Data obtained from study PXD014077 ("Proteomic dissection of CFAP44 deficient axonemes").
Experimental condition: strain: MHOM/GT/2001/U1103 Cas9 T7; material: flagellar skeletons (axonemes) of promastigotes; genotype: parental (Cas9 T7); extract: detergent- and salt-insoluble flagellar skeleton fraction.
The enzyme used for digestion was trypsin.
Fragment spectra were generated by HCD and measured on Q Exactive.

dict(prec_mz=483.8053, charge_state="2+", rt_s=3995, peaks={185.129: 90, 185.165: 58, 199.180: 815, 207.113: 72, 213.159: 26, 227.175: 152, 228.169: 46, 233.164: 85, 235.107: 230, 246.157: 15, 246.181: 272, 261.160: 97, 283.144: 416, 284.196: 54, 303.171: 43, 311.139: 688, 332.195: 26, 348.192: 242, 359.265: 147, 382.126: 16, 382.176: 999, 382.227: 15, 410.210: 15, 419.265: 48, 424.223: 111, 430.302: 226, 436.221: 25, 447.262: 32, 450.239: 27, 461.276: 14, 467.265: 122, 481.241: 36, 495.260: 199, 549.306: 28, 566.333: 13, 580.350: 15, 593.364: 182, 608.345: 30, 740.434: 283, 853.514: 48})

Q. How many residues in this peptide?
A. 8 amino acid residues.

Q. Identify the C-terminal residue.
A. That is lysine (K).

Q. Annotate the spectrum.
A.
246.18,y_2 +VK
359.27,y_3 +L
430.30,y_4 +A
593.36,y_5 +Y
740.43,y_6 +F
853.51,y_7 +L
227.18,b_2 +LL
608.35,b_5 +FYA
228.17,y_2-18
199.18,a_2
580.35,a_5
284.20,internal-ALV
348.19,internal-YAL
382.18,internal-FYA
424.22,internal-LFY
447.26,internal-YALV
495.26,internal-LFYA

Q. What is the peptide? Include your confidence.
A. LLFYALVK
Probability: 0.99

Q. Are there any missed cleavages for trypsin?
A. None were missed.